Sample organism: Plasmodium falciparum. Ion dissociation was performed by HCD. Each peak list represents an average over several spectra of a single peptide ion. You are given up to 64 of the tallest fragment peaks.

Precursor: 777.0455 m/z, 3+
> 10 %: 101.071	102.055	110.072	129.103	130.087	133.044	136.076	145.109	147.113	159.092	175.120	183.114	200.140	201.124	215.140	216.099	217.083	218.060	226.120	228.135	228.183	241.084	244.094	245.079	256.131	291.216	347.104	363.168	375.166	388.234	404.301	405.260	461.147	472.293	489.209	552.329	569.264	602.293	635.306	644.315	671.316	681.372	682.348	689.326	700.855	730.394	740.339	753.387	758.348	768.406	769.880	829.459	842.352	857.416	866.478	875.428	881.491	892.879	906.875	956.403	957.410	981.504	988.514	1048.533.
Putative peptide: [iTRAQ4plex]-DDNISSVIC[Carbamidomethyl]GENISEFNK[iTRAQ4plex] [secure, 99%]
PTMs: an iTRAQ 4-plex tag on the N-terminus, carbamidomethylation on C9 and an iTRAQ 4-plex tag on K18
Molecular formula: C92[13C]6H157N25[15N]2O36S
Calculated monoisotopic mass: 2328.1147 Da
Intensity explained: 47%
Bonds covered: 12 of 17
Order taken from the database: D1-D2, S6-V7, C9-N12
Peaks accounted for:
| m/z | ion |
|---|---|
| 291.216 | y1+ |
| 768.406 | y5+ |
| 758.348 | b6-H2O+ |
| 857.416 | b7-H2O+ |
| 602.293 | b4+ |
| 405.260 | y2+ |
| 552.329 | y3+ |
| 489.209 | b3+ |
| 145.109 | tag ion |
| 875.428 | b7+ |
| 133.044 | immonium C(cam) |
| 681.372 | y4+ |
| 689.326 | b5+ |
| 347.104 | internal C[Carbamidomethyl]GE |
| 988.514 | b8+ |
| 102.055 | immonium E |
| 671.316 | y10++ |
| 461.147 | internal C[Carbamidomethyl]GEN |
| 881.491 | y6+ |
| 375.166 | b2+ |
| 388.234 | y2-NH3+ |